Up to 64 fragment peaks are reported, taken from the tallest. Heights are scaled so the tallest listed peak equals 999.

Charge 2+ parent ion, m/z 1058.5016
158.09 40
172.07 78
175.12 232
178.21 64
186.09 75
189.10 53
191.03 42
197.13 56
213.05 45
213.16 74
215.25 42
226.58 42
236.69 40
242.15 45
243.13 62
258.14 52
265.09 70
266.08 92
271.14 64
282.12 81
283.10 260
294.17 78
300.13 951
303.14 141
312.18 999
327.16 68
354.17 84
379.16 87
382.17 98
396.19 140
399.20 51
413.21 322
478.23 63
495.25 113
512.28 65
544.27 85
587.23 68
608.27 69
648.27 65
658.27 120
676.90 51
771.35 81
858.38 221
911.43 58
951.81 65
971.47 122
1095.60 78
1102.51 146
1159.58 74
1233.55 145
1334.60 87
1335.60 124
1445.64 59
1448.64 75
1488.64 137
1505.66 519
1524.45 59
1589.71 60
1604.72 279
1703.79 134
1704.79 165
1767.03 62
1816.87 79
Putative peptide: NGQIVVGNTMMLSLAC(cam)DHR (99%)
Modifications: carbamidomethylation on C16
Formula: C86H146N28O28S3
Intensity explained: 76%
Bond coverage: 16 of 18
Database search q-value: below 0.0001
Source protein: Dihydrolipoamide acetyltransferase component of pyruvate dehydrogenase complex (Fjoh_1552, A5FJN7)
Protein positions: 501-519
Order taken from the database: N1-G2, C16-D17
Assigned peaks:
  158.09 y1-NH3
  172.07 b2
  175.12 y1
  186.09 int. GQ
  213.16 int. IV
  242.15 int. QI
  271.14 int. VGN
  282.12 b3-H2O
  283.10 b3-NH3
  294.17 y2-H2O
  300.13 b3
  312.18 y2
  396.19 b4-NH3
  413.21 b4
  495.25 b5-NH3
  512.28 b5
  587.23 y4
  608.27 y10-H2O^2+
  658.27 y5
  771.35 y6
  858.38 y7
  971.47 y8
  1102.51 y9
  1233.55 y10
  1334.60 y11
  1335.60 y11 iso1
  1448.64 y12
  1488.64 y13-NH3
  1505.66 y13
  1604.72 y14
  1703.79 y15
  1704.79 y15 iso1
  1816.87 y16

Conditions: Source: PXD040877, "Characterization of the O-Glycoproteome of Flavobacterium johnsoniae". Species sampled: Flavobacterium johnsoniae UW101. Sample conditions: strain: UW101; material: soluble fraction; extract: SDS-PAGE gel bands, trypsin digest. For digestion, trypsin was used. MS/MS acquired on Orbitrap Fusion Lumos.